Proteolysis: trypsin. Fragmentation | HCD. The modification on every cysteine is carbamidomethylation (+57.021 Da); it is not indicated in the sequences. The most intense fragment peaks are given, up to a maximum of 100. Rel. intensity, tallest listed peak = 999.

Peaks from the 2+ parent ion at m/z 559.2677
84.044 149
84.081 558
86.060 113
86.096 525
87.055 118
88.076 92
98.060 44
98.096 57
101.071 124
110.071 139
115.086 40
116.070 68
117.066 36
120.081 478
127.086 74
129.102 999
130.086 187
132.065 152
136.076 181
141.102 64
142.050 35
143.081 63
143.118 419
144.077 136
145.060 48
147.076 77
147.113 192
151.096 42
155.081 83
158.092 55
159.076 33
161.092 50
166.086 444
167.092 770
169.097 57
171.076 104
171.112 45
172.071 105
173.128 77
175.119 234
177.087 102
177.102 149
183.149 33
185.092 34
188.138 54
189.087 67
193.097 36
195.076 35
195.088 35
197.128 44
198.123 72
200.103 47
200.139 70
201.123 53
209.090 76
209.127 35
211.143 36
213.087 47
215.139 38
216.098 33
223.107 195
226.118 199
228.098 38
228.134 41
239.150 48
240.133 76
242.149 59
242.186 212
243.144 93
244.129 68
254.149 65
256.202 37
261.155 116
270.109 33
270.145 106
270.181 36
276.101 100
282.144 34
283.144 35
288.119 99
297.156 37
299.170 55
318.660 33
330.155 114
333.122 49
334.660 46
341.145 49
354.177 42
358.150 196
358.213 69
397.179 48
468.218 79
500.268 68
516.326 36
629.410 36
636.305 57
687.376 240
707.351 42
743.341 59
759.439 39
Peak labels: 166.086 is y1 +F, 223.107 is y2 +G, 189.087 is b2 +TS, 397.179 is b4 +HA, 468.218 is b5 +A, 283.144 is b6²⁺ +P, 636.305 is b7 +A, 318.660 is b7²⁺, 707.351 is b8 +A, 354.177 is b8²⁺, 171.076 is b2-H2O, 161.092 is a2, 110.071 is immonium H, 120.081 is immonium F
First choice: TSHAAPAATSGF
Match probability: 0.75
Measured neutral mass: 1116.521 Da